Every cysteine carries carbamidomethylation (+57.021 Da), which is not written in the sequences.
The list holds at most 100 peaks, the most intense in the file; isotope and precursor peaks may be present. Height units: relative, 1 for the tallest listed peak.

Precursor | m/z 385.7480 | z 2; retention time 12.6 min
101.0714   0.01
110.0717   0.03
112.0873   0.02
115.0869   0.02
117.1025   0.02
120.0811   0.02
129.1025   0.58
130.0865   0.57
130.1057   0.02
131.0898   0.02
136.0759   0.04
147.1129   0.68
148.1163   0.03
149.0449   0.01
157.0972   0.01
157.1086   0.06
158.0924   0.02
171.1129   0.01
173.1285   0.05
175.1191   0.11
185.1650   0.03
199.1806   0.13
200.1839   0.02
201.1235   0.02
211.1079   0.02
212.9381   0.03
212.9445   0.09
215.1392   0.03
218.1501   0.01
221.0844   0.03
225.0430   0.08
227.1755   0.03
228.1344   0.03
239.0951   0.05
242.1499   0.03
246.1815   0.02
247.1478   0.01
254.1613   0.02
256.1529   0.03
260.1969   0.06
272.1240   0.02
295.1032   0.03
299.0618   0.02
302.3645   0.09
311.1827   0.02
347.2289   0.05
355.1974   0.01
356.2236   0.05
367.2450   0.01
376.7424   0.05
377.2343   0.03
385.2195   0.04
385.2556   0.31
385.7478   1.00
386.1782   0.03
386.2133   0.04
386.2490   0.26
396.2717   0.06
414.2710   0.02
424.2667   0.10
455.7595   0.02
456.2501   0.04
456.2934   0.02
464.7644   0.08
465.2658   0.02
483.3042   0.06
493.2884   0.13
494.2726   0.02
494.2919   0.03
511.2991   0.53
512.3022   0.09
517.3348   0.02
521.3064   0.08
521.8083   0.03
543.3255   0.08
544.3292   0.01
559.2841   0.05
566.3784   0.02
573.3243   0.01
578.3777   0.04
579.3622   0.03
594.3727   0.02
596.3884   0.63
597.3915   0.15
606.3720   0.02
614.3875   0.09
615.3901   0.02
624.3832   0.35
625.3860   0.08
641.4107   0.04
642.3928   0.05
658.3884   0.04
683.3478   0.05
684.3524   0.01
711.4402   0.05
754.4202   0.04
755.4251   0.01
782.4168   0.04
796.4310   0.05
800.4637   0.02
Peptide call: RPGISIK, firm
Modified residues: none
Elemental formula: C34H63N11O9
Theoretical neutral mass: 769.4810 Da
Bonds covered: 6 of 6
Interpreted peaks:
112.0873,R-NH3 immonium
129.1025,y1-H2O
130.0865,y1-NH3
130.1057,y1-H2O 13C
131.0898,y1-NH3 13C
147.1129,y1
148.1163,y1 13C
171.1129,internal-GI
173.1285,internal-IS-CO
201.1235,internal-IS
247.1478,b5-H2O(2+)
254.1613,b2
256.1529,b5(2+)
260.1969,y2
311.1827,b3
347.2289,y3
355.1974,internal-PGIS
376.7424,precursor-H2O(2+)
377.2343,precursor-NH3(2+)
385.7478,precursor(2+)
386.2490,precursor(2+) 13C
396.2717,a4
424.2667,b4
483.3042,a5
493.2884,b5-H2O
494.2726,b5-NH3
494.2919,b5-H2O 13C
511.2991,b5
512.3022,b5 13C
517.3348,y5
596.3884,a6
597.3915,a6 13C
606.3720,b6-H2O
614.3875,y6
615.3901,y6 13C
624.3832,b6
625.3860,b6 13C

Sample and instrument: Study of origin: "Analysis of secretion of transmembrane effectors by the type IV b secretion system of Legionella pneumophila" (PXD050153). Sample source (organism): Legionella pneumophila. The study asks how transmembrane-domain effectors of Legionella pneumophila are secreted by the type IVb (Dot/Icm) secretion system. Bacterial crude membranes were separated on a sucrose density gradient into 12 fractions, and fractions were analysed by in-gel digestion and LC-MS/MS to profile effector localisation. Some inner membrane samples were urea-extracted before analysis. Protease: trypsin. Spectra were recorded on Q Exactive using HCD fragmentation.